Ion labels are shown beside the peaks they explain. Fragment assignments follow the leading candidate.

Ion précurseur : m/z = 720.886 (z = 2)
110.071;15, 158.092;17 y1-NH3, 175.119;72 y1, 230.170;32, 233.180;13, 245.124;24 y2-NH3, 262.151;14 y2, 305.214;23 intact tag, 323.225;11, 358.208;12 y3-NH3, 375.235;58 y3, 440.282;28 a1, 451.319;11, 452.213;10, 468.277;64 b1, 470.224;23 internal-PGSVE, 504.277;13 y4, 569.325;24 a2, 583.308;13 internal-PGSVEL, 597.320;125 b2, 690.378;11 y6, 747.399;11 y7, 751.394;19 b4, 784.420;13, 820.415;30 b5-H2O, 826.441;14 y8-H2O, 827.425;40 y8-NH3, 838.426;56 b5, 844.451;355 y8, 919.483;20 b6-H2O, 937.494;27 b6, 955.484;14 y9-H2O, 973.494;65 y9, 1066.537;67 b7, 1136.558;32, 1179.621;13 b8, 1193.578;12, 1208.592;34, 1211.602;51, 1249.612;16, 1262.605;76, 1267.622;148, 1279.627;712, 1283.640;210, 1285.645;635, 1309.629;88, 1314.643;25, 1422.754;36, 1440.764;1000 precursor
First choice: [+304.2071]-YEPGSVELSR 0.99
PTMs: a TMTpro tag on the N-terminus; Intensity explained: 51%; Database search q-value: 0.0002

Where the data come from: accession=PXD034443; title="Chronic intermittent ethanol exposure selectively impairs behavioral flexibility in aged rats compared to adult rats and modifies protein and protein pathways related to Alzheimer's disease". The specimen is from Rattus norvegicus. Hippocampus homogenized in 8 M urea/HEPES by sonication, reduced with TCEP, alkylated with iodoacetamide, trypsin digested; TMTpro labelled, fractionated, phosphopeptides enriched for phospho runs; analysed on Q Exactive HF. The sample: material: hippocampus; time: young adult (8 weeks old at start); tmt mix: ethanol gavage and water gavage rats; fraction: 16. The digest was prepared with trypsin. Mass spectrometer: Q Exactive HF.